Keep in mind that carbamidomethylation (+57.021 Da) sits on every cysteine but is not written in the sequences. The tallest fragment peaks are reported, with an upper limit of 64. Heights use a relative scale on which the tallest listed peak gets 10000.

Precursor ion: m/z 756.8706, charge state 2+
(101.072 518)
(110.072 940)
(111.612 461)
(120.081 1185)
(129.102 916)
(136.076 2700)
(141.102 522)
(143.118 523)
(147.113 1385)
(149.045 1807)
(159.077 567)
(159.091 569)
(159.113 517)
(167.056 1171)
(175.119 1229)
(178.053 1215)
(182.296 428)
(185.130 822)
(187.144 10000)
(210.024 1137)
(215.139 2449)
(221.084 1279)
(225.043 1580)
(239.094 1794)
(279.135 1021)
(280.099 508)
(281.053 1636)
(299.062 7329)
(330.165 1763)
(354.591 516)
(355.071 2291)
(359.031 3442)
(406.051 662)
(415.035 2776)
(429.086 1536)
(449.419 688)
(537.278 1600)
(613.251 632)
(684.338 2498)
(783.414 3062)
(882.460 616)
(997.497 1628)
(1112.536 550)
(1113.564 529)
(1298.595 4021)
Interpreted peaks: 175.119 is y1, 537.278 is y4, 684.338 is y5, 783.414 is y6, 997.497 is y8, 1112.536 is y9, 1298.595 is y11, 215.139 is b2, 330.165 is b3, 613.251 is b6-H2O, 187.144 is a2, 101.072 is imm Q, 120.081 is imm F
Potential peptides:
- TLDADDVVFSFQR (prob. 0.99)
Mods: none
Chemical formula: C67H101N17O23
Error: +0.7 ppm
Backbone bonds with an ion: 8 of 12
Order taken from the database: T1-L2, D6-V7, S10-Q12

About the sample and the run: Digestion protease: trypsin. The peptides were measured on Orbitrap Fusion. Charge deconvolution was applied to those fragments whose charge was readable.